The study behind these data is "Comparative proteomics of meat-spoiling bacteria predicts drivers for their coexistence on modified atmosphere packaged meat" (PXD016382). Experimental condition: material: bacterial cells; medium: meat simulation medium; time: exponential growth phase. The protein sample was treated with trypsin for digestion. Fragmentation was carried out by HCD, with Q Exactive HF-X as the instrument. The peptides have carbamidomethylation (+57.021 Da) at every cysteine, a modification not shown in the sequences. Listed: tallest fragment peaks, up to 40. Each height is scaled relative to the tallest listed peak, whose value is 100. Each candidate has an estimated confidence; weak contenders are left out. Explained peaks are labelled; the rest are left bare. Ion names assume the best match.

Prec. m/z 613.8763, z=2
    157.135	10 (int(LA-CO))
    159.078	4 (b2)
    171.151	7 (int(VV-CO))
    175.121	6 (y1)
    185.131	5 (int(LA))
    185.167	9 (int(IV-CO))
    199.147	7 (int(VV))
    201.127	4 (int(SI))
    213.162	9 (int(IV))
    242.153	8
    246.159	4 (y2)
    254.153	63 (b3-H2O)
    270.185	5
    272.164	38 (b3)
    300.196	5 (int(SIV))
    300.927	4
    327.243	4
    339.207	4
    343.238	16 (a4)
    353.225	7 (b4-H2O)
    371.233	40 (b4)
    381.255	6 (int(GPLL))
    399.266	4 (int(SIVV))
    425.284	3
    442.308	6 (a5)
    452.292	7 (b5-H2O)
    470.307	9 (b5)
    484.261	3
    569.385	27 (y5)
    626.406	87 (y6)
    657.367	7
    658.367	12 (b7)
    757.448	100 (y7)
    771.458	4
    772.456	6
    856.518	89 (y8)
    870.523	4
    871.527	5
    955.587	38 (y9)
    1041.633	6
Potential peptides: {"ASIVVMGPLLAR": "confident, 99%"}
Bond coverage: 8 of 11